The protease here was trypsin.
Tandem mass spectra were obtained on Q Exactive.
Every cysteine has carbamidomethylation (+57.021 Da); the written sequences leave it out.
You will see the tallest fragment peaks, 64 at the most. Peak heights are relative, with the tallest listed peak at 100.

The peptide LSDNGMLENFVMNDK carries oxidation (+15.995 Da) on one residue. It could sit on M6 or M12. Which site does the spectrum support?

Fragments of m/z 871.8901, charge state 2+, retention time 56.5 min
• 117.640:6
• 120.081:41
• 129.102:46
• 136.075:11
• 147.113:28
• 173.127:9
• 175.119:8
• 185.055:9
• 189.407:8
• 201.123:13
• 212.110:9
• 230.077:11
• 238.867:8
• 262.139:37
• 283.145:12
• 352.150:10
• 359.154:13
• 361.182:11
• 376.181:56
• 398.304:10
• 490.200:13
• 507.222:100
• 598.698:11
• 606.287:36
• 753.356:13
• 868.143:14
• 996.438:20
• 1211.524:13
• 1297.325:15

M6, not M12, is consistent with y4+ at 507.222, y5+ at 606.287 and y8+ at 996.438. The site of modification is M6; the peptide is LSDNGM(ox)LENFVMNDK.

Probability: 0.99
Ion assignments:
120.08 imm(F)
129.10 y1-H2O+
147.11 y1+
173.13 a2+
201.12 b2+
230.08 int. DN
262.14 y2+
359.15 y3-NH3+
376.18 y3+
490.20 y4-NH3+
507.22 y4+
606.29 y5+
753.36 y6+
996.44 y8+